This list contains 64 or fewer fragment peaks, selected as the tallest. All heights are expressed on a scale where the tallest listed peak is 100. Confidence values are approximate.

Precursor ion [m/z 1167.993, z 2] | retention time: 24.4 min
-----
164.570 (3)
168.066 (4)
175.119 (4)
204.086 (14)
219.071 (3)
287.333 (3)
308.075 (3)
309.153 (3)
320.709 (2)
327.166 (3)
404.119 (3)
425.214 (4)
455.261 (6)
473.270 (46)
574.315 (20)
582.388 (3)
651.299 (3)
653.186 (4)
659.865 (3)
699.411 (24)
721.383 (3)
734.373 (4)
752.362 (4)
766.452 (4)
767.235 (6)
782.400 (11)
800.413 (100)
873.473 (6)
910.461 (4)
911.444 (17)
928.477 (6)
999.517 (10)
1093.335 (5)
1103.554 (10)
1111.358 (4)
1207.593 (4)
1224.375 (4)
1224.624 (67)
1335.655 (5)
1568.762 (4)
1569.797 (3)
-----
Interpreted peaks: 473.270 is y4+ | 574.315 is y5+ +T | 800.413 is y7+ +PE | 928.477 is y8+ +Q | 999.517 is y9+ +A | 1224.624 is y11+ +PQ | 1568.762 is y14+ +SEQ | 653.186 is b5+ | 767.235 is b6+ +N | 1111.358 is b9+ +SEQ | 455.261 is y4-H2O+ | 782.400 is y7-H2O+ | 910.461 is y8-H2O+ | 911.444 is y8-NH3+ | 1207.593 is y11-NH3+ | 1335.655 is y12-NH3+ | 1093.335 is b9-H2O+ | 308.075 is int(M[Oxidation]C[Carbamidomethyl]) | 309.153 is int(PTQ-H2O) | 327.166 is int(PTQ) | 425.214 is int(QPQA)
Peptide call: SEM[Oxidation]C[Carbamidomethyl]ENSEQPQAQPETPTQK
P(correct): 90%
Mods: oxidation on M3 and carbamidomethylation on C4 | Elemental formula: C92H147N27O40S2 | Matched intensity: 76% | Bond coverage: 8 of 19 | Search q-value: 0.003 | Protein match: Reticulon-3 (Rtn3, Q9ES97) | Species: Mus musculus | Order not fixed by the main ion series: S1-E5, S7-Q9, P10-Q11, P14-E15, P17-K20

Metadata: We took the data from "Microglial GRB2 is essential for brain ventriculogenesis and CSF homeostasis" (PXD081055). The sample originates from Mus musculus. Recorded for this sample: material: whole brain; genotype: wild type (Grb2 fl/fl control). The peptides result from digestion with trypsin. Instrument used: Q Exactive Plus. Fragmentation used: HCD.